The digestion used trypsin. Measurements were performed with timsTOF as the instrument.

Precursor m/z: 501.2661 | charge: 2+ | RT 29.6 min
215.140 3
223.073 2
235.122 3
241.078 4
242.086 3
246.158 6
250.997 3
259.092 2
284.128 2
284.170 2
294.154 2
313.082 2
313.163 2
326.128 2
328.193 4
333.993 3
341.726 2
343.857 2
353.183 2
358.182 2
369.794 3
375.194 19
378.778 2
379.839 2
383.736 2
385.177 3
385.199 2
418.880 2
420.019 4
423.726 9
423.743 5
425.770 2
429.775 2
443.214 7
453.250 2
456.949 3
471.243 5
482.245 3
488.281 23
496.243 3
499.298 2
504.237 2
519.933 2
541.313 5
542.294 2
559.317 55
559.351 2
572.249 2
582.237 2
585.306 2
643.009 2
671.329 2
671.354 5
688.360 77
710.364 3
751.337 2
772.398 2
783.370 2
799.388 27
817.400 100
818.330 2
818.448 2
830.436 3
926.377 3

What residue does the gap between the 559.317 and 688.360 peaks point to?
They sit 129.043 apart, and that matches glutamate (E) (residue mass 129.043).

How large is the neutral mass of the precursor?
1000.518 Da, which is the difference m/z − 1.00728 multiplied by 2.

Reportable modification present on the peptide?
No modification to report.

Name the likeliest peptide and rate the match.
ALEEALEAR
Probability correct: 99%
Alternatives: none in contention

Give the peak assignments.
246.16 is y2; 259.09 is int EE; 375.19 is y3; 443.21 is b4; 488.28 is y4; 496.24 is b5-18; 541.31 is y5-18; 542.29 is y5-17; 559.32 is y5; 671.33 is y6-17; 688.36 is y6; 799.39 is y7-18; 817.40 is y7

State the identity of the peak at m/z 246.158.
The annotation at m/z 246.158 is y2, which stands for the last 2 residues (AR), charge 1+.

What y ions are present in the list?
y2, y3, y4, y5, y6 and y7.

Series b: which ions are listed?
b4.

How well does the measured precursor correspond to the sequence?
Error in ppm: -1.3 (calculated m/z 501.2667).